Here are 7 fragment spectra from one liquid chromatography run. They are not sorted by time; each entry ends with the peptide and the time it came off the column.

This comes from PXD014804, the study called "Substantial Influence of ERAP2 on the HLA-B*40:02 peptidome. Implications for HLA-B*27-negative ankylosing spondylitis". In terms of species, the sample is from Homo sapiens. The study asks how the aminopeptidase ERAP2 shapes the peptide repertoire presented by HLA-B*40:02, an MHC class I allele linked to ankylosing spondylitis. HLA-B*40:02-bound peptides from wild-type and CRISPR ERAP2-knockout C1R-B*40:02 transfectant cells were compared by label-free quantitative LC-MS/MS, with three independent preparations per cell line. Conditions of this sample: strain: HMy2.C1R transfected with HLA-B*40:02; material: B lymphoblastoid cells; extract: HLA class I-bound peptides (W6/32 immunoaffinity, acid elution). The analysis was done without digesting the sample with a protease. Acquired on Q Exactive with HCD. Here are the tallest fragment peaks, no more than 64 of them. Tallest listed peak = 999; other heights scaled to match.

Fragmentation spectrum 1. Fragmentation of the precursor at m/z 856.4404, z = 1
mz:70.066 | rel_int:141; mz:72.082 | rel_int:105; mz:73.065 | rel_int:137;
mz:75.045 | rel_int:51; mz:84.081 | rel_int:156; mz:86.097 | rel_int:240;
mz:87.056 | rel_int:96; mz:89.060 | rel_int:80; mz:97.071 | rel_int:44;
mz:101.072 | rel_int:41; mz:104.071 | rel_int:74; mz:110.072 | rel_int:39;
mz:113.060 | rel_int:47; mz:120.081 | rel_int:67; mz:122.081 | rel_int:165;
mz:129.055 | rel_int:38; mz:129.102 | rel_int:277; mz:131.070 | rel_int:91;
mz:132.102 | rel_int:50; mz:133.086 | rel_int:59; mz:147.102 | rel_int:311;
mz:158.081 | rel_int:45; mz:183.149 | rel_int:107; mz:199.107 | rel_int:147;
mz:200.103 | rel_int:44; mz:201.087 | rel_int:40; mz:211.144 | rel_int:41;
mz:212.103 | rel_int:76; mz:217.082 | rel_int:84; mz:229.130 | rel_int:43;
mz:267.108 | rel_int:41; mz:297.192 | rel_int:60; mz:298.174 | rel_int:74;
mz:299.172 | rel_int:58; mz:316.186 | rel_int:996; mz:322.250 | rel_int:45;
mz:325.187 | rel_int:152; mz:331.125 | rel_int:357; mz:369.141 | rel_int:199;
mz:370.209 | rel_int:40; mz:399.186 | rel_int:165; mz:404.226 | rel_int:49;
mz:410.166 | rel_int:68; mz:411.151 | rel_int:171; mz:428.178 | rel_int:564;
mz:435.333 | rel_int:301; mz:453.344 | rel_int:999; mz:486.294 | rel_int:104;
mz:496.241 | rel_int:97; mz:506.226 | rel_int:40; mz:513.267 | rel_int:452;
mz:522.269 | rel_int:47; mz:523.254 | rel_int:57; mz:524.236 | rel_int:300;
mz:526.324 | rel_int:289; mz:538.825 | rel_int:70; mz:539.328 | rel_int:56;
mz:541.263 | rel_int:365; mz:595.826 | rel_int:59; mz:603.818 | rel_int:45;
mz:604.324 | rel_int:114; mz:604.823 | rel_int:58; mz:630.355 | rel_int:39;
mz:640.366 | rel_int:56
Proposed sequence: SENPLPTV (very likely, 95%)
Ion assignments: {"316.186": "y3", "526.324": "y5", "640.366": "y6", "217.082": "b2", "331.125": "b3", "428.178": "b4", "541.263": "b5", "298.174": "y3-H2O", "410.166": "b4-H2O", "411.151": "b4-NH3", "523.254": "b5-H2O", "524.236": "b5-NH3", "513.267": "a5", "325.187": "internal NPL", "70.066": "imm(P)", "72.082": "imm(V)", "86.097": "imm(L/I)", "87.056": "imm(N)"}
Retention time: 62.5 min

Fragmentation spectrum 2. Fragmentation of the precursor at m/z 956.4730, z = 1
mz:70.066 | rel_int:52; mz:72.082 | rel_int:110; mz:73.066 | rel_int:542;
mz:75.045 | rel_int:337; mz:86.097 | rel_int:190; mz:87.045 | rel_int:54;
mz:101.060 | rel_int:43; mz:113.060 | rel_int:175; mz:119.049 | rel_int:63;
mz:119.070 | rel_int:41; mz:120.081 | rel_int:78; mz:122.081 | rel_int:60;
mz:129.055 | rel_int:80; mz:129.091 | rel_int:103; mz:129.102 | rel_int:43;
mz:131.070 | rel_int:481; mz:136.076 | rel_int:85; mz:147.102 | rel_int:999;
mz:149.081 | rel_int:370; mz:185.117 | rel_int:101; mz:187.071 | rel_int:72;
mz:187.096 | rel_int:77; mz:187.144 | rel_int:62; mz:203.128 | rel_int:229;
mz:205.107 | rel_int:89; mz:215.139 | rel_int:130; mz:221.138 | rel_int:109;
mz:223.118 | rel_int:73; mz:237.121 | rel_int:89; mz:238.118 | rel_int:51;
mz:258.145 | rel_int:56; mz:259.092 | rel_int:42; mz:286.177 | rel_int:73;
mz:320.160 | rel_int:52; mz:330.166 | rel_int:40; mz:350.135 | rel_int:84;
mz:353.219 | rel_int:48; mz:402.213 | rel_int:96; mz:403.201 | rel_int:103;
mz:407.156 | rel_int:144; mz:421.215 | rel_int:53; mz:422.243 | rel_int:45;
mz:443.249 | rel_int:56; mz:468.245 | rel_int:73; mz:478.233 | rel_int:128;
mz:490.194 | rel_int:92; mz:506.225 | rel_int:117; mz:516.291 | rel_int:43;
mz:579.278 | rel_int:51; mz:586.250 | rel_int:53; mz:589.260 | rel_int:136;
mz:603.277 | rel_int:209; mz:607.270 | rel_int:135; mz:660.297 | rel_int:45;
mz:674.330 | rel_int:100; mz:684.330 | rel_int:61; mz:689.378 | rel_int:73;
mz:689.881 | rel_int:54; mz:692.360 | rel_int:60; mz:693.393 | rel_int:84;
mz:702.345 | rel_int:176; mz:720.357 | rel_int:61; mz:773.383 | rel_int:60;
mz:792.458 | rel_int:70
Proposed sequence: GEYGVTIAF (near certain, 99%)
Ion assignments: {"237.121": "y2", "187.071": "b2", "350.135": "b3", "407.156": "b4", "506.225": "b5", "607.270": "b6", "720.357": "b7", "589.260": "b6-H2O", "702.345": "b7-H2O", "773.383": "b8-H2O", "478.233": "a5", "579.278": "a6", "692.360": "a7", "72.082": "imm(V)", "86.097": "imm(L/I)", "120.081": "imm(F)", "136.076": "imm(Y)"}
Retention time: 90.9 min

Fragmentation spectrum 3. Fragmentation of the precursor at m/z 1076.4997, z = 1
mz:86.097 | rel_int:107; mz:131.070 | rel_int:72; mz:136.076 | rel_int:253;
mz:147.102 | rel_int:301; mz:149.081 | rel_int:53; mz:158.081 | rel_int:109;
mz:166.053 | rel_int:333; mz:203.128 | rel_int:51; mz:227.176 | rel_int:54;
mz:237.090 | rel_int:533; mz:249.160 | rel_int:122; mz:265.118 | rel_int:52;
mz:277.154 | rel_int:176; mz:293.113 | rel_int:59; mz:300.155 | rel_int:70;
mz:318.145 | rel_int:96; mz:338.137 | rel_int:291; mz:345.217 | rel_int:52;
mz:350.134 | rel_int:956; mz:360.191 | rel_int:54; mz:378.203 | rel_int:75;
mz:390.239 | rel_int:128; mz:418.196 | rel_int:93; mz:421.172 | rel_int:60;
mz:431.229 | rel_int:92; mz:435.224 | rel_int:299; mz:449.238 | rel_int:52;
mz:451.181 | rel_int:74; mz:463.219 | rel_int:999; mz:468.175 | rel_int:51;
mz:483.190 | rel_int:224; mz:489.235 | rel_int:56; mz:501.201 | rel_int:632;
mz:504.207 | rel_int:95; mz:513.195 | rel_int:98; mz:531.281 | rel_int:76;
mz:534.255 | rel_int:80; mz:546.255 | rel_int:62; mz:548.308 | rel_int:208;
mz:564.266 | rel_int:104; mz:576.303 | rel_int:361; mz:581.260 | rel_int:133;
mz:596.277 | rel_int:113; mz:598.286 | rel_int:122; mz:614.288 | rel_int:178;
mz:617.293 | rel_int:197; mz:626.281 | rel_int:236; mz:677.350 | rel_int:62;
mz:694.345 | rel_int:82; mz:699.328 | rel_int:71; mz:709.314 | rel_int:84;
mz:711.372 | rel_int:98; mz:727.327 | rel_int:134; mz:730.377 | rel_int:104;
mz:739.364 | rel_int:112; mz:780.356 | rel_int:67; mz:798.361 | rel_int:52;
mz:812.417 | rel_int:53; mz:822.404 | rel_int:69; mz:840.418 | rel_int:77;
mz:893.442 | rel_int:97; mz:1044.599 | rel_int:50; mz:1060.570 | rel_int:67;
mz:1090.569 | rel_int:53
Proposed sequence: GEYIIYTAM[Oxidation] (near certain, 99%)
Ion assignments: {"166.053": "y1", "237.090": "y2", "338.137": "y3", "501.201": "y4", "614.288": "y5", "350.134": "b3", "463.219": "b4", "576.303": "b5", "739.364": "b6", "840.418": "b7", "483.190": "y4-H2O", "596.277": "y5-H2O", "822.404": "b7-H2O", "893.442": "b8-H2O", "435.224": "a4", "548.308": "a5", "711.372": "a6", "812.417": "a7", "227.176": "internal II", "249.160": "internal YI-CO", "265.118": "internal YT", "277.154": "internal YI", "293.113": "internal EY", "360.191": "internal IYT-H2O", "378.203": "internal IYT", "390.239": "internal YII", "449.238": "internal IYTA", "86.097": "imm(L/I)", "136.076": "imm(Y)"}
Retention time: 69.5 min

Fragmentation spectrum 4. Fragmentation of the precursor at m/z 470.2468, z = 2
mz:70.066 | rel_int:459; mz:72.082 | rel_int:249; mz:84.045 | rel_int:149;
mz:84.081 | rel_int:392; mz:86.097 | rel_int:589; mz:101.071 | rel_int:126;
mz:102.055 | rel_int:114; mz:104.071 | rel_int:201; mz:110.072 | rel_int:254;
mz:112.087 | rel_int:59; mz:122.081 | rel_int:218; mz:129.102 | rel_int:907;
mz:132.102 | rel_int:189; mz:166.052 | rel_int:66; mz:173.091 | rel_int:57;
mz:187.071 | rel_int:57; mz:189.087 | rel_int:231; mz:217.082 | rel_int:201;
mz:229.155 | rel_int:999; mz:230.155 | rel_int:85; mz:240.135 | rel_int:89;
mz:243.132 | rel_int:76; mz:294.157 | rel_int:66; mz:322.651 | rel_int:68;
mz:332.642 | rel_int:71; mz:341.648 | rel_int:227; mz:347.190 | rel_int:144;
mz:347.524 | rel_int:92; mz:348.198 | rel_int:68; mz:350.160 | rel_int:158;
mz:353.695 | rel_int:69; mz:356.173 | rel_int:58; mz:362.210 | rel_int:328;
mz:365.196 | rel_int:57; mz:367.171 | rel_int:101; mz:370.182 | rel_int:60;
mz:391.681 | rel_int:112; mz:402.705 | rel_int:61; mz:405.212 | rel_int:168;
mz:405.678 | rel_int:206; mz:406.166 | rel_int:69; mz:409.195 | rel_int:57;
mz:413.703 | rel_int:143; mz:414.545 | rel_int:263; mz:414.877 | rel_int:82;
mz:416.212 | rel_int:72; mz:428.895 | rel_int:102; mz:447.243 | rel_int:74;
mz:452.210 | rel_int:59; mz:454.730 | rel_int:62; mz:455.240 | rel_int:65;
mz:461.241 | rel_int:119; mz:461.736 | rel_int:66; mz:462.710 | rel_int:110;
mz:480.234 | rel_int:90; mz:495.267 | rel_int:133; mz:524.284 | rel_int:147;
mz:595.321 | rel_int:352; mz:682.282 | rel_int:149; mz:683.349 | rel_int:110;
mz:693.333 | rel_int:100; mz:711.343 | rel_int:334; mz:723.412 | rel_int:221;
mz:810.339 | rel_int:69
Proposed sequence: SEKAGTHPL (near certain, 99%)
Ion assignments: {"132.102": "y1", "229.155": "y2", "524.284": "y5", "595.321": "y6", "723.412": "y7", "362.210": "y7^2", "217.082": "b2", "416.212": "b4", "711.343": "b7", "356.173": "b7^2", "353.695": "y7-NH3^2", "693.333": "b7-H2O", "189.087": "a2", "683.349": "a7", "461.241": "precursor-H2O^2", "461.736": "precursor-NH3^2", "367.171": "internal AGTH", "70.066": "imm(P)", "84.045": "imm(E-H2O)", "84.081": "imm(K-NH3)", "86.097": "imm(L/I)", "102.055": "imm(E)", "110.072": "imm(H)"}
Retention time: 18.3 min

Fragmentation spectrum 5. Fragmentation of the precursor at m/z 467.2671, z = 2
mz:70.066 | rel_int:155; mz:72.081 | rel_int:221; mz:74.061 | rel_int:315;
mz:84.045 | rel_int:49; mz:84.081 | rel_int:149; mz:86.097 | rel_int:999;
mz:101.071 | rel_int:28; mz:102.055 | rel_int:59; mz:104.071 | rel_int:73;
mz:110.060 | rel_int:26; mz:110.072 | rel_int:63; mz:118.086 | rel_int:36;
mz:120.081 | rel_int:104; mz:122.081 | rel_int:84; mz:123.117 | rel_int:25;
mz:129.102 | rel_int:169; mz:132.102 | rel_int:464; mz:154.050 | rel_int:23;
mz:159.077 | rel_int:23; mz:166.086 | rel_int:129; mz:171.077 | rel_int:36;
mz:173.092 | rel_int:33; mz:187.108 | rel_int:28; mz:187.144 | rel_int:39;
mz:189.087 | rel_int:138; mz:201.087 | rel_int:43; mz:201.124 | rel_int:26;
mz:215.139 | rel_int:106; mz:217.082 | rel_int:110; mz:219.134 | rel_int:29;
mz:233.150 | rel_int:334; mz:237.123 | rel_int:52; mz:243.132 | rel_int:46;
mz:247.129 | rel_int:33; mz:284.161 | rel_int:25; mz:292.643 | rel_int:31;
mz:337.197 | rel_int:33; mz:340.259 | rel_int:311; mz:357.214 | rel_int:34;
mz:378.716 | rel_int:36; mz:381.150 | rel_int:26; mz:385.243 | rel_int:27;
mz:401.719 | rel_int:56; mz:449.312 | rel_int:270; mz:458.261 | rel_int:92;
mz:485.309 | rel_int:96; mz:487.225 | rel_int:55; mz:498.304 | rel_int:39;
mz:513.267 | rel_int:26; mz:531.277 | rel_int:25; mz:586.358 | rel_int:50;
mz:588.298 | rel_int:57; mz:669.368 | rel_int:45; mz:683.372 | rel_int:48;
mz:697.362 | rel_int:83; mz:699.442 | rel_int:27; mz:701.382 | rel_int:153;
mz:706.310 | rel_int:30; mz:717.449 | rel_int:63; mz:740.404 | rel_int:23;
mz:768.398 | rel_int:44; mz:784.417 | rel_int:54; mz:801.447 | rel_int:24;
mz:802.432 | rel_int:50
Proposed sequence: SEKSVGLTL (near certain, 99%)
Ion assignments: {"132.102": "y1", "233.150": "y2", "717.449": "y7", "217.082": "b2", "531.277": "b5", "588.298": "b6", "701.382": "b7", "802.432": "b8", "401.719": "b8^2", "215.139": "y2-H2O", "385.243": "y4-H2O", "699.442": "y7-H2O", "513.267": "b5-H2O", "683.372": "b7-H2O", "784.417": "b8-H2O", "189.087": "a2", "458.261": "precursor-H2O^2", "187.108": "internal SV", "357.214": "internal SVGL", "72.081": "imm(V)", "74.061": "imm(T)", "84.045": "imm(E-H2O)", "84.081": "imm(K-NH3)", "86.097": "imm(L/I)", "102.055": "imm(E)"}
Retention time: 57.0 min

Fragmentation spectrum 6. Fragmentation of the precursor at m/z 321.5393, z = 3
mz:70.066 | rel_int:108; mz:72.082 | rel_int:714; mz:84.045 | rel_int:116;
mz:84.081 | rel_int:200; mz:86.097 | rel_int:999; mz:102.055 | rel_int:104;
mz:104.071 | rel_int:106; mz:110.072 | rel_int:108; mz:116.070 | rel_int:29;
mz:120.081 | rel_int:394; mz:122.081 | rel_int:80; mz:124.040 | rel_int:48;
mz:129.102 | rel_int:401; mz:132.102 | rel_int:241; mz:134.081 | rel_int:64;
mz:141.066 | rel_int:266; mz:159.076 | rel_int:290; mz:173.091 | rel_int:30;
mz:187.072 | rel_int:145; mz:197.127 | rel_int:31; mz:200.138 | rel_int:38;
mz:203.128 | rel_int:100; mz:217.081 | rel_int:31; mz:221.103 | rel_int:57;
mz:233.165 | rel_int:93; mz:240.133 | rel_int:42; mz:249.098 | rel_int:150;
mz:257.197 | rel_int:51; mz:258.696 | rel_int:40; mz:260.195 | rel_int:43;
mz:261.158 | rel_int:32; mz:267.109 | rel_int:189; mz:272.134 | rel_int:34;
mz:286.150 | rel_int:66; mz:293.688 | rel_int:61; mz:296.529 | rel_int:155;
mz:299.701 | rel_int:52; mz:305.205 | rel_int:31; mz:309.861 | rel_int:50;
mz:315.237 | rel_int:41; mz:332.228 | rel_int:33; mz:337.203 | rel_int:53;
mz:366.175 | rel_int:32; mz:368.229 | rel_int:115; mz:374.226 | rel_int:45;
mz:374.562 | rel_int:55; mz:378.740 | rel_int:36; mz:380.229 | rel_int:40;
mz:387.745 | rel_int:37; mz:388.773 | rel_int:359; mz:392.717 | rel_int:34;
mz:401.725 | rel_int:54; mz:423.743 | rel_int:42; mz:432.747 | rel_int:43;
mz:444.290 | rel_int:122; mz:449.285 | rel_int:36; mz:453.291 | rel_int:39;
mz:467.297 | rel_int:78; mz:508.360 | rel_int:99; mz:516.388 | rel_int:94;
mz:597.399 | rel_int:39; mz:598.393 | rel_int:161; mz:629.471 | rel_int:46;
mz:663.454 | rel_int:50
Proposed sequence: GEFLKKKL (near certain, 99%)
Ion assignments: {"132.102": "y1", "260.195": "y2", "516.388": "y4", "258.696": "y4^2", "629.471": "y5", "315.237": "y5^2", "388.773": "y6^2", "453.291": "y7^2", "187.072": "b2", "444.290": "y7-H2O^2", "159.076": "a2", "84.045": "imm(E-H2O)", "84.081": "imm(K-NH3)", "86.097": "imm(L/I)", "102.055": "imm(E)", "120.081": "imm(F)"}
Retention time: 32.6 min

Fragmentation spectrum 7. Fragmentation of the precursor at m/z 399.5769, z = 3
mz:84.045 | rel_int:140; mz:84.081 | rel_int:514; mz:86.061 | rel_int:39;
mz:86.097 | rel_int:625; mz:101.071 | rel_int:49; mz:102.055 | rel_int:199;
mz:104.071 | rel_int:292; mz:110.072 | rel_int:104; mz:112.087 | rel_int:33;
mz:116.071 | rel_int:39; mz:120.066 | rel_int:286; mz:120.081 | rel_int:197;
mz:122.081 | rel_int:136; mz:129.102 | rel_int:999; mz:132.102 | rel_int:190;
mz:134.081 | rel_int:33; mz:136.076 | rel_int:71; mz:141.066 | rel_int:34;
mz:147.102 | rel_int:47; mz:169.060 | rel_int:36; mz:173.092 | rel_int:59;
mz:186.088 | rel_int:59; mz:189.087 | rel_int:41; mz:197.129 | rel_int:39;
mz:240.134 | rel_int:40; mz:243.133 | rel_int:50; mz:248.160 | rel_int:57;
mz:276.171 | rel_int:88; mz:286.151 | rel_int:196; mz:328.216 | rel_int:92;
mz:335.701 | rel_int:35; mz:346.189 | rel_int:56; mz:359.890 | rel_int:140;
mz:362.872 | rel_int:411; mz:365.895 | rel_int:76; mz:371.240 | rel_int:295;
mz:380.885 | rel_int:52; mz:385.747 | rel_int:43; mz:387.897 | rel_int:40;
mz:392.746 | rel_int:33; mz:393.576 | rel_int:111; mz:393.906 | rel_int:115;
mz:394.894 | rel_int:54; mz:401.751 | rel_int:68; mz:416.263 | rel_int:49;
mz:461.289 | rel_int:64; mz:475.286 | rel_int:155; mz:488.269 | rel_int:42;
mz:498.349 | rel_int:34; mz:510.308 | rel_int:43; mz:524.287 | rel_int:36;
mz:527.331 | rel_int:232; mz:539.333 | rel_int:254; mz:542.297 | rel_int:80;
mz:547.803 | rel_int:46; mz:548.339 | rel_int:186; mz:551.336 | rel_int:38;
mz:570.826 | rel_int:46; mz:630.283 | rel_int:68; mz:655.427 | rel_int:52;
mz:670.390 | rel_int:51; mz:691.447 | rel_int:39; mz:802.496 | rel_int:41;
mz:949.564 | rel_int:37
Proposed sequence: RELKKFFKT (near certain, 99%)
Ion assignments: {"120.066": "y1", "248.160": "y2", "542.297": "y4", "670.390": "y5", "335.701": "y5^2", "286.151": "b2", "527.331": "b4", "655.427": "b5", "328.216": "b5^2", "802.496": "b6", "401.751": "b6^2", "949.564": "b7", "475.286": "b7^2", "539.333": "b8^2", "102.055": "y1-H2O", "116.071": "y2-NH3^2", "524.287": "y4-H2O", "510.308": "b4-NH3", "392.746": "b6-H2O^2", "371.240": "a3", "393.576": "precursor-H2O^3", "393.906": "precursor-NH3^3", "243.133": "internal EL", "276.171": "internal KF", "551.336": "internal KKFF", "84.045": "imm(E-H2O)", "84.081": "imm(K-NH3)", "86.097": "imm(L/I)", "112.087": "imm(R-NH3)", "120.081": "imm(F)"}
Retention time: 34.3 min